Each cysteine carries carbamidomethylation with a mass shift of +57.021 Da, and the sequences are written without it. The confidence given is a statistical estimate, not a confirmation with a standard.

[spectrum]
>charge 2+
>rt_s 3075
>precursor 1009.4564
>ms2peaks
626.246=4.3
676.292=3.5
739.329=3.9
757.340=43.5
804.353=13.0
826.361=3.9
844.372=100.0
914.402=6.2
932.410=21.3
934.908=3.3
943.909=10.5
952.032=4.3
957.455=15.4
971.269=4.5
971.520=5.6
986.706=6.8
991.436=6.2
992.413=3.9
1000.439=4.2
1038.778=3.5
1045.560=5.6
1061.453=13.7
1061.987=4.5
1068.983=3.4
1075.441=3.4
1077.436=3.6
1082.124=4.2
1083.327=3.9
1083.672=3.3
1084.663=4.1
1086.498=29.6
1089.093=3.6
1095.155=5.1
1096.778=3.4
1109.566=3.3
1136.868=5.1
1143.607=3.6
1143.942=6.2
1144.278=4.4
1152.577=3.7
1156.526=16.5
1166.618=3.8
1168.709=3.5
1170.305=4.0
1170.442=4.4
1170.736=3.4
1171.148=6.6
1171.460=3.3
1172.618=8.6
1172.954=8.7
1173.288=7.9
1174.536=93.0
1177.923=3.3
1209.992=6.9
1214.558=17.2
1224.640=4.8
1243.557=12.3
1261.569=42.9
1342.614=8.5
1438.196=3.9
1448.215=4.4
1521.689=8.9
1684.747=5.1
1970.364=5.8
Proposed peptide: LDAGDGFQGAEISPYYDSL
Confidence: probable, 90%
Mass error: +1.5 ppm
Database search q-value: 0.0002
Taxon: Staphylococcus aureus
Observed mass: 2016.898 Da
Specificity: one end was not made by the enzyme
Peak labels: y6 at 757.340, y7 at 844.372, y8 at 957.455, y9 at 1086.498, y11 at 1214.558, y12 at 1342.614, b7 at 676.292, b8 at 804.353, b10 at 932.410, b11 at 1061.453, b12 at 1174.536, b13 at 1261.569, b15 at 1521.689, b16 at 1684.747, y6-H2O at 739.329, y7-H2O at 826.361, b10-H2O at 914.402, b12-H2O at 1156.526, b13-H2O at 1243.557, internal PYYDS at 626.246

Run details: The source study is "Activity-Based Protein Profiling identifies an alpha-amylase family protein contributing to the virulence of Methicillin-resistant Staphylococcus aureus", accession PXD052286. The specimen is from Staphylococcus aureus. Recorded for this sample: strain: USA300 JE2; material: cells; medium: tryptic soy agar with 100 mM MgCl2; time: 24 h growth; extract: streptavidin enrichment of probe-labelled proteins. The peptides come from proteins digested with trypsin. Instrument and fragmentation method: LTQ Orbitrap, CID.